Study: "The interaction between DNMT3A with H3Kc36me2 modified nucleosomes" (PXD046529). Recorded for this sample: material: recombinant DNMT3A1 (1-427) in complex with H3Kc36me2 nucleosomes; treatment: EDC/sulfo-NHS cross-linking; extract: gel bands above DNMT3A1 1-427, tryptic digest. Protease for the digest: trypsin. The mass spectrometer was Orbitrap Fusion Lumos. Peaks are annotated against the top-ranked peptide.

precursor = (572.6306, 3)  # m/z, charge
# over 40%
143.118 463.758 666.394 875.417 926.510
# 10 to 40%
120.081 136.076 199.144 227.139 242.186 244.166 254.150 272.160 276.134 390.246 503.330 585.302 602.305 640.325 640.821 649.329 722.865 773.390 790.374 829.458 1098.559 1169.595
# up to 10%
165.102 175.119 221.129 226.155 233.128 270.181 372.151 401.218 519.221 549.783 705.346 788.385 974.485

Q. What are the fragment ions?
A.
120.081 → Imm-F
136.076 → Imm-Y
143.118 → a1
175.119 → y1
244.166 → a2
254.150 → b2-18
272.160 → b2
276.134 → int FQ
372.151 → int QAGD
390.246 → y3
401.218 → b3-18
463.758 → y7^2
503.330 → y4
549.783 → y9^2
585.302 → y10^2
640.325 → y11-18^2
640.821 → y11-17^2
649.329 → y11^2
666.394 → y5
722.865 → y12^2
773.390 → y13^2
790.374 → b7
829.458 → y6
926.510 → y7
1098.559 → y9
1169.595 → y10

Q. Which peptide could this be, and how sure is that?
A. (+57.02)-LTFQAGDPYYISKR
Match probability: 0.85
Close rivals: something else (0.15)

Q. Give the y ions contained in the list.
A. y1, y3, y4, y5, y6, y7, y9, y10, y11, y12 and y13.

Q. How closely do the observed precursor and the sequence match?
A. The theoretical value, m/z 572.6299, yields a relative error of +1.2 ppm.

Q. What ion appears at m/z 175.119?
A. m/z 175.119 corresponds to y1, i.e. the last residue (R), charge 1+.

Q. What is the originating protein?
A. DNA (cytosine-5)-methyltransferase 3A (DNMT3A, Q9Y6K1), residues 188 to 201.